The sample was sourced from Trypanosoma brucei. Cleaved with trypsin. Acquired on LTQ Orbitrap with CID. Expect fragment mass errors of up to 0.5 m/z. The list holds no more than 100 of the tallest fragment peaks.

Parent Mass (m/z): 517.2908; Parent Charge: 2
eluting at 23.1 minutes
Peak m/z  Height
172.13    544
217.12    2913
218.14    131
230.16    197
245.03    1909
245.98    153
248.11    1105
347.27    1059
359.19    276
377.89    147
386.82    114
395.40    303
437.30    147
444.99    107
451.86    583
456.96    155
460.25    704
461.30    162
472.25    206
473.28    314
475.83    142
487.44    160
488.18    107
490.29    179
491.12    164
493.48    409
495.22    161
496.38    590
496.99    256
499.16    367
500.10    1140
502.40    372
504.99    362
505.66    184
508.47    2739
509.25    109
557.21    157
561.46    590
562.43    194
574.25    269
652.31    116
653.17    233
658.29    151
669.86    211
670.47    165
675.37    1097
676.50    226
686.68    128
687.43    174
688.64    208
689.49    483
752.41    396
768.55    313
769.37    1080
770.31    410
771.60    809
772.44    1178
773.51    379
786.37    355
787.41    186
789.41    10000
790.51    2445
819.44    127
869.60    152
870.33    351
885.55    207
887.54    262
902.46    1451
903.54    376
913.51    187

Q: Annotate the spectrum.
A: 248.11 [y2 +TK] | 347.27 [y3 +V] | 460.25 [y4 +L] | 561.46 [y5 +T] | 675.37 [y6 +N] | 789.41 [y7 +N] | 902.46 [y8 +L] | 451.86 [y8(2+)] | 245.03 [b2 +ML] | 359.19 [b3 +N] | 473.28 [b4 +N] | 574.25 [b5 +T] | 786.37 [b7 +LV] | 887.54 [b8 +T] | 772.44 [y7-NH3] | 885.55 [y8-NH3] | 769.37 [b7-NH3] | 870.33 [b8-NH3] | 217.12 [a2] | 508.47 [precursor-H2O(2+)] | 461.30 [y4 isotope] | 562.43 [y5 isotope] | 676.50 [y6 isotope] | 770.31 [b7-NH3 isotope] | 773.51 [y7-NH3 isotope] | 787.41 [b7 isotope] | 790.51 [y7 isotope] | 903.54 [y8 isotope]

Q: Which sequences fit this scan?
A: MLNNTLVTK
Confidence: confident, 99%
Alternative assignments: none